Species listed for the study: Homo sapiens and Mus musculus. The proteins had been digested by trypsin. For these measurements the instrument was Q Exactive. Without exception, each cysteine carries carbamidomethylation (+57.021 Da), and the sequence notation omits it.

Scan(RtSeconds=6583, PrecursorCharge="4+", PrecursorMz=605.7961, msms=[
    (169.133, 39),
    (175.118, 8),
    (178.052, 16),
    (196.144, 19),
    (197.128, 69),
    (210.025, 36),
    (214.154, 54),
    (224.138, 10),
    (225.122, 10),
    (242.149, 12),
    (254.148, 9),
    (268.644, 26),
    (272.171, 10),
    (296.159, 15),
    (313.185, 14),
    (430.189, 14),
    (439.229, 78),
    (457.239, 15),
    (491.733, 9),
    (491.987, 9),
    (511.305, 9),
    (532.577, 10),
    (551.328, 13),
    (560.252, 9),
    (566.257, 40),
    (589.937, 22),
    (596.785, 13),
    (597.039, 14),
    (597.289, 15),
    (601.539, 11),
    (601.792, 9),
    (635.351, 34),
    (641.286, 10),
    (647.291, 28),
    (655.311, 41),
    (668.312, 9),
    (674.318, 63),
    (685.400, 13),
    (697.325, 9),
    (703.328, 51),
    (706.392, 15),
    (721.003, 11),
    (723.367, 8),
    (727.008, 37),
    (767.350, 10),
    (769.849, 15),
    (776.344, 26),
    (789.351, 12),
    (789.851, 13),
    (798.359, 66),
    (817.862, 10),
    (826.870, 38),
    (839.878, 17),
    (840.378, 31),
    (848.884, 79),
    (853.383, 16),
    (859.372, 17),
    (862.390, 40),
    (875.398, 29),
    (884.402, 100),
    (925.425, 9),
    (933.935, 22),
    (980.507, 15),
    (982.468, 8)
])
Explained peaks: no ion series assigned
Putative IDs: no confident match
Neutral mass: 2419.155 Da